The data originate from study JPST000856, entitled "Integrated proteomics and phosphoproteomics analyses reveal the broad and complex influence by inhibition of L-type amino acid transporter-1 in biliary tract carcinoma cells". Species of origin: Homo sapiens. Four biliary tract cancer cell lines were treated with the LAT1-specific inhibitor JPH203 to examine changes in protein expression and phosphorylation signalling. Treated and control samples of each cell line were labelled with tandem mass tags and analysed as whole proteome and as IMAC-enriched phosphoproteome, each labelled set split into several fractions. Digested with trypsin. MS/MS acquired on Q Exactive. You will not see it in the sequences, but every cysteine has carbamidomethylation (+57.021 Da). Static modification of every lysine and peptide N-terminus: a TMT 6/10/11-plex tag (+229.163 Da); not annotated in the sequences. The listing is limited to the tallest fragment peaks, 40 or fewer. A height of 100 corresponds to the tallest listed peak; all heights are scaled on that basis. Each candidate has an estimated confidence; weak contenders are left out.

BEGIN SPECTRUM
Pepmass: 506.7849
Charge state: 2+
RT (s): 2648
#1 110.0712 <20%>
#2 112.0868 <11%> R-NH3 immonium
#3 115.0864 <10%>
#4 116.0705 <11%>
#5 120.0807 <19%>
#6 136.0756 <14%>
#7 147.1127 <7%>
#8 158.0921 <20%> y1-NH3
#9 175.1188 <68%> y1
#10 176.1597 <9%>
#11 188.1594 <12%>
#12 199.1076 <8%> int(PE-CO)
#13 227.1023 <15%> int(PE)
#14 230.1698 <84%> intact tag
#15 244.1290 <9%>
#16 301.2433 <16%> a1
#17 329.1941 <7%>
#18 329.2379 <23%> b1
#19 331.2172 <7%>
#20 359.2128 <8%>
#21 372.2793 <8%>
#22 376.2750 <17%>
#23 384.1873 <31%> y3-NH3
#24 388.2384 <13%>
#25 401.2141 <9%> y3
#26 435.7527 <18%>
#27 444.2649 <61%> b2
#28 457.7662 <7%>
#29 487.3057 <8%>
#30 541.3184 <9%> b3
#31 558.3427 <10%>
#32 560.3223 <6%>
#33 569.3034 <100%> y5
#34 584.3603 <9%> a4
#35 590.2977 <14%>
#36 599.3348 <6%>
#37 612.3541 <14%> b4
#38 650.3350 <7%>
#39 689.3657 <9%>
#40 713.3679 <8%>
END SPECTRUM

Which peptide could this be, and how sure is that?
#1 VDPAPER (confidence 90%)

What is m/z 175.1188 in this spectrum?
The signal at m/z 175.1188 is annotated y1: the last residue (R), charge 1+.